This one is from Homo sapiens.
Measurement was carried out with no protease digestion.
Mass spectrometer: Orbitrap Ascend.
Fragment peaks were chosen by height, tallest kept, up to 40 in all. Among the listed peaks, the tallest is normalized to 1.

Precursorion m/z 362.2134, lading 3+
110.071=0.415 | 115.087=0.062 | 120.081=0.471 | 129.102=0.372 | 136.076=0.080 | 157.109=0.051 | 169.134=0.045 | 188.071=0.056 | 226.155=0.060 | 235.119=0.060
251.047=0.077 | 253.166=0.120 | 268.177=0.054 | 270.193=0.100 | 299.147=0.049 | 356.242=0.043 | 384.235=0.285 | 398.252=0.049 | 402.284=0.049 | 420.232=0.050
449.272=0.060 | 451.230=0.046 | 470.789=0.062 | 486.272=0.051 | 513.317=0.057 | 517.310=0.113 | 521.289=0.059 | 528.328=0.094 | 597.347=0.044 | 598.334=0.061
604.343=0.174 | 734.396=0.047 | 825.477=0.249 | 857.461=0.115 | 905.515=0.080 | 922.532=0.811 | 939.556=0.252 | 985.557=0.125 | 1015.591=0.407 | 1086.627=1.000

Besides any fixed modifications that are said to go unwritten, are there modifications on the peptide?
No.

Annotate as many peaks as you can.
b3: 384.235
y5: 604.343
b2-NH3: 253.166
y4: 517.310
b2: 270.193
y8^2: 486.272
b7^2: 420.232
y3: 402.284
a3: 356.242

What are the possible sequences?
* LRNPSDRKV - 99%

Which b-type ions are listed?
b2, b3 and b7.